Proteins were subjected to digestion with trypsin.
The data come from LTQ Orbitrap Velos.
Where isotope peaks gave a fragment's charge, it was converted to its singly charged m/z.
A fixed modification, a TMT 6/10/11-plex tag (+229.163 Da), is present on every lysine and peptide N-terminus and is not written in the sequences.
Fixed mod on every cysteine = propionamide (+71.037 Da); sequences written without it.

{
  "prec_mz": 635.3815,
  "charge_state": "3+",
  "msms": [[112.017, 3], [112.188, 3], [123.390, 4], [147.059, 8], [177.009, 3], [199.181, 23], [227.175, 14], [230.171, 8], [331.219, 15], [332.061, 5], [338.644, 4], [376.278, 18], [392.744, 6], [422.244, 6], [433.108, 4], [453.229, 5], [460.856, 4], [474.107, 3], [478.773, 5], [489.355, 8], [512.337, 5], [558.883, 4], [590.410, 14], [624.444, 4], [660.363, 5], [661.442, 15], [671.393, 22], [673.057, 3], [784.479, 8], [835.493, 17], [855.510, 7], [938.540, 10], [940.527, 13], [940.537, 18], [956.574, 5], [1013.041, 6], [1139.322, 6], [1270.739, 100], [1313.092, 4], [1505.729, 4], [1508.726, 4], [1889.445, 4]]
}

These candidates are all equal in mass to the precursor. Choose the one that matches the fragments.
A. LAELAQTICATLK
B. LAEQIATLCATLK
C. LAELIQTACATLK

The peptide is LAEQIATLCATLK (B). Count the b and y ions that match: 7 for A, 9 for B and 5 for C.

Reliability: 99%
Peak identities: 230.171 is cleaved tag; 376.278 is y1+; 489.355 is y2+; 590.410 is y3+; 661.442 is y4+; 671.393 is b4+; 784.479 is b5+; 835.493 is y5+; 855.510 is b6+; 938.540 is b7-H2O+; 956.574 is b7+